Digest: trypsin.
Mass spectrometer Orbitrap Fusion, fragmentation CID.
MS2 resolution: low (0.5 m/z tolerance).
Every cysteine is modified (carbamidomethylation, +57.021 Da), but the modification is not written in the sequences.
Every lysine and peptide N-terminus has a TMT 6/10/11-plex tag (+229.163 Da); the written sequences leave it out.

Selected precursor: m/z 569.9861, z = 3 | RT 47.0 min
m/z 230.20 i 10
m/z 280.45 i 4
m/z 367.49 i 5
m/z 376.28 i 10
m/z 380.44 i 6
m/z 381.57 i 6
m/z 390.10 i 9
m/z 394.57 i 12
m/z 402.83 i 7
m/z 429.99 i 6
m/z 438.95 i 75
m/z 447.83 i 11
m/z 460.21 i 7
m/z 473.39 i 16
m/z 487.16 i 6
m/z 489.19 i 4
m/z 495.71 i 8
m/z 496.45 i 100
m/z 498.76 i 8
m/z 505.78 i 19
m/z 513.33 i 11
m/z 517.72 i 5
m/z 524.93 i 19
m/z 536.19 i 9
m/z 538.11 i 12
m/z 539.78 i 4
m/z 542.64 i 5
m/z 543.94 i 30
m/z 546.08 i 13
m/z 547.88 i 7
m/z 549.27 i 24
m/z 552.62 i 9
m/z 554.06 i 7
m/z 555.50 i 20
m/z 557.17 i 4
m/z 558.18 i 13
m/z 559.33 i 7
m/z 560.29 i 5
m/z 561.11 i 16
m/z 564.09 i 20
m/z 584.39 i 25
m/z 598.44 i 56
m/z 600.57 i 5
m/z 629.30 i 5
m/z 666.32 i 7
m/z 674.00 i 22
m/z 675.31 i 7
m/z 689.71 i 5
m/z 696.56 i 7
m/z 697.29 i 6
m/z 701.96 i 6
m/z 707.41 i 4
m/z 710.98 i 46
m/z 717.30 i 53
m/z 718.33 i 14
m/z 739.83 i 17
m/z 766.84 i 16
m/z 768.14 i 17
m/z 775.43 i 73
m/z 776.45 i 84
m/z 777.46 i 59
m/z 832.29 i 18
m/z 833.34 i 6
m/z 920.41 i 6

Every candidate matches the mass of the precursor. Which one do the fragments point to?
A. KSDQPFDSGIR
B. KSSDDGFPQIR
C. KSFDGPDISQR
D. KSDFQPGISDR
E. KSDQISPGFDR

Answer: B

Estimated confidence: 99%
Fragment ions: 438.95 = b4^2+ | 496.45 = b5^2+ | 513.33 = y4 | 517.72 = y9^2+ | 524.93 = b6^2+ | 561.11 = y10^2+ | 564.09 = p-H2O^3+ | 598.44 = b7^2+ | 710.98 = b9^2+ | 717.30 = y6 | 718.33 = y6 13C | 832.29 = y7 | 833.34 = y7 13C